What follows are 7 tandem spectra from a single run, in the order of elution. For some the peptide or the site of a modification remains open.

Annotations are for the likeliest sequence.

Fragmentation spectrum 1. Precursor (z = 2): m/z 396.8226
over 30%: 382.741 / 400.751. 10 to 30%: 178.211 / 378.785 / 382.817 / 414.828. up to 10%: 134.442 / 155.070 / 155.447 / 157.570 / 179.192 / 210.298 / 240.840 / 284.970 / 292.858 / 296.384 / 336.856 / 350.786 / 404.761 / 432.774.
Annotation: no assignments
Top hit: no peptide assigned
Precursor neutral mass: 791.631 Da

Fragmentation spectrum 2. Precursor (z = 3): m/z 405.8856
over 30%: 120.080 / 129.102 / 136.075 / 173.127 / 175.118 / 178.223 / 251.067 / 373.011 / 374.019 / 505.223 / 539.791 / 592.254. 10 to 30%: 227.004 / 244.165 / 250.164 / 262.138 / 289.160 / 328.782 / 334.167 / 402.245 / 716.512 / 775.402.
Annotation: y1 +R at 175.118; y2 +N at 289.160; y3 +L at 402.245; y6 +PEF at 775.402; y8 2+ +FR at 539.791; b5 2+ at 334.167; immonium F at 120.080
Top hit: HFRPEFLNR (low, 45%); or HFRPEFINR (low, 45%)
Leucine and isoleucine cannot be told apart here.
Precursor neutral mass: 1214.635 Da

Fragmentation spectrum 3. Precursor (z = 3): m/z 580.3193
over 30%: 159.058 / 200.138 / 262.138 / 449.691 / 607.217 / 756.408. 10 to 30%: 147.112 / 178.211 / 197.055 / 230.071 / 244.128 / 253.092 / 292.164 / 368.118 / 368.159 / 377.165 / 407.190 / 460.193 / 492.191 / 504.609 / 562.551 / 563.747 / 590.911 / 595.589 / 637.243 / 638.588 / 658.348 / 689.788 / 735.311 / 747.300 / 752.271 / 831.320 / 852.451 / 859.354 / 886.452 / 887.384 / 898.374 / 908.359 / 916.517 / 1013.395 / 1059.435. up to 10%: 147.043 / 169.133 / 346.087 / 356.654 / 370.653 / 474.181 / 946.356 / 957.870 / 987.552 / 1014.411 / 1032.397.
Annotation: y8 at 916.517; y9 +A at 987.552; y12 2+ +AEQ at 658.348; y14 2+ +PV at 756.408; y14 3+ at 504.609; a2 at 200.138
Top hit: NLPVAEQAGQVETVKR (moderate, 70%)
Precursor neutral mass: 1737.936 Da

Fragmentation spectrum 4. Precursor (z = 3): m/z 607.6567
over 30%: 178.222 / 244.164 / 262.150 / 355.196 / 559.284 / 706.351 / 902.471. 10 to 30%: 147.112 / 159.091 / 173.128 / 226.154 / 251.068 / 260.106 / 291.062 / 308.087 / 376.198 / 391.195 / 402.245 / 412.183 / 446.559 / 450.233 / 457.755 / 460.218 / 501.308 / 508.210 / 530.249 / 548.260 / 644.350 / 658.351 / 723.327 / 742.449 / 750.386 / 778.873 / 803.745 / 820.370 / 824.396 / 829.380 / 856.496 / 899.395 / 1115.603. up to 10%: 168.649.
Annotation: y2 +SR at 262.150; y4 +MD at 508.210; y6 +VV at 706.351; y8 +PV at 902.471; b11 at 1115.603; b5-H2O at 460.218; KEP internal at 355.196
Top hit: GTFTALAKEPVVVMDSR (moderate, 80%)
Precursor neutral mass: 1819.948 Da
Another precursor seems to contribute: SKYASGEFFDKYTDQVWEPK, 4+, precursor 607.04. Ions: y1 at 147.112; y2 at 244.164; b4 at 450.233; y4 at 559.284; y5 at 658.351; b7 at 723.327

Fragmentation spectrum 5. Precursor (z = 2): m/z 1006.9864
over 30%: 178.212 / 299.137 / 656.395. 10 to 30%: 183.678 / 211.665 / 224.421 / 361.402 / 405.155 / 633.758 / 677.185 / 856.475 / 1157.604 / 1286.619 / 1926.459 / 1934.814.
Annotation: y6 at 656.395; y8 +AE at 856.475; y11 +VSD at 1157.604; a2 at 299.137
Top hit: YYADTIEVSDAEPVDVVK (low, 60%)
Precursor neutral mass: 2011.958 Da

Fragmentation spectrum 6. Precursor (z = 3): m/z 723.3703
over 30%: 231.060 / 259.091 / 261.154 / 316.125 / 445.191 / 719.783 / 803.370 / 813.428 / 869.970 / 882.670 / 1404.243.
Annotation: y2 +NK at 261.154; y14 2+ at 813.428; y15 2+ +L at 869.970
Top hit: NLSDLDVEWSVIGHLQTNK (low, 55%)
Precursor neutral mass: 2167.089 Da

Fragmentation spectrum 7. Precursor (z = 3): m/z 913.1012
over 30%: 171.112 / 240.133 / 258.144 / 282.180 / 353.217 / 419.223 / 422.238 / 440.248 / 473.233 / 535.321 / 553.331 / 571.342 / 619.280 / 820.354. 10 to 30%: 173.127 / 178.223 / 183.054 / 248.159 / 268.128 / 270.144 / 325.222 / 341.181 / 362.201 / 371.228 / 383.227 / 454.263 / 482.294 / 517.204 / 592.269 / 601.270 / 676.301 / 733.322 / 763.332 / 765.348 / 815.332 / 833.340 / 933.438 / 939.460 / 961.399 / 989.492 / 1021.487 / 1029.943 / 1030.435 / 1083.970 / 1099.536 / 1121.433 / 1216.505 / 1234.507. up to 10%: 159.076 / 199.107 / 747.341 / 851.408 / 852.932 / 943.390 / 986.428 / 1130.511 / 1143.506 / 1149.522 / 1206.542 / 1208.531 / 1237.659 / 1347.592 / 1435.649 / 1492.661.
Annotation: no assignments
Top hit: unidentified
Precursor neutral mass: 2736.282 Da

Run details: Species: Mycolicibacterium smegmatis. Conditions of this sample: material: cells; genotype: CarD-FLAG; treatment: anhydrotetracycline induction; dose: 1 ng/mL anhydrotetracycline; time: stationary phase (24 h); medium: Middlebrook 7H9 with 0.2% glycerol and 0.05% Tween 80; extract: anti-FLAG immunoprecipitation eluate. The proteins were cleaved with trypsin. Spectra were recorded on Orbitrap Fusion Lumos using HCD fragmentation.